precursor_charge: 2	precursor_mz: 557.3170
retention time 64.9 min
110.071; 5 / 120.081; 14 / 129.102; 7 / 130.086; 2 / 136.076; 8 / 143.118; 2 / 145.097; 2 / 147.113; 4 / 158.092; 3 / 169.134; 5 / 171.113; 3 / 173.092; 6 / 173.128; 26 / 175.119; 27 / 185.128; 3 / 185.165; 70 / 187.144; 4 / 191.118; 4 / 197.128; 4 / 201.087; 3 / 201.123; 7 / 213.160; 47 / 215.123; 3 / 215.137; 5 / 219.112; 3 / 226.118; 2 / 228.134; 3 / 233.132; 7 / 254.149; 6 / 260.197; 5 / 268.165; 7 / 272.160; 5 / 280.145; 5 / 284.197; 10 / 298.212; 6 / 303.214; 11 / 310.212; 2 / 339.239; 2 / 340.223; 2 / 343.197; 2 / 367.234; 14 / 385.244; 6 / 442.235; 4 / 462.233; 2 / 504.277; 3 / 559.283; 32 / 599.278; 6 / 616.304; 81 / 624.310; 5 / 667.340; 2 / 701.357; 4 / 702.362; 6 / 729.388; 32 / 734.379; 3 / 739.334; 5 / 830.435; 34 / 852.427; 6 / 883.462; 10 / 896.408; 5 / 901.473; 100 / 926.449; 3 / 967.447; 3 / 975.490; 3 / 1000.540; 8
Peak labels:
y(1): 175.12
y(4): 462.23
y(5): 559.28
y(5)^2: 280.15
y(6): 616.30
y(7): 729.39
y(8): 830.44
y(9): 901.47
y(10): 1000.54
b(2): 213.16
b(3): 284.20
b(4): 385.24
y(1)-17: 158.09
y(6)-17: 599.28
y(9)-18: 883.46
y(9)-18^2: 442.24
b(4)-18: 367.23
a(2): 185.17
int(VA-28): 143.12
int(AT-28): 145.10
int(VA): 171.11
int(AT): 173.09
int(TL-28): 187.14
int(TL-18): 197.13
int(TL): 215.14
int(GPA): 226.12
int(VAT-18): 254.15
int(LGP): 268.17
int(VAT): 272.16
int(ATLG): 343.20
Sequence: IVATLGPATDR 99%
Modified residues: none | Formula: C48H84N14O16 | Neutral mass: 1112.619 Da

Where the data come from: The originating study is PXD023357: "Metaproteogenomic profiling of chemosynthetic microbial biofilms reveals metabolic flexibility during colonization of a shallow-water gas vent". Proteins extracted in Laemmli buffer with DTT, sonication, 95 °C, then urea; SDS-PAGE in-gel tryptic digest; label-free nanoLC-MS/MS on C18 with Q Exactive HF, data-dependent top-20 HCD; X!Tandem search against metagenomes. Conditions of this sample: organism: microbial mat metagenome (Epsilon- and Gammaproteobacteria); material: filamentous microbial biofilm; setting: shallow-water marine gas vent, about 3 m depth; extract: total protein, Laemmli buffer and urea, in-gel trypsin digest; method: label-free nanoLC-MS/MS, C18, Q Exactive HF, data-dependent acquisition. Peptides were produced with trypsin as the protease.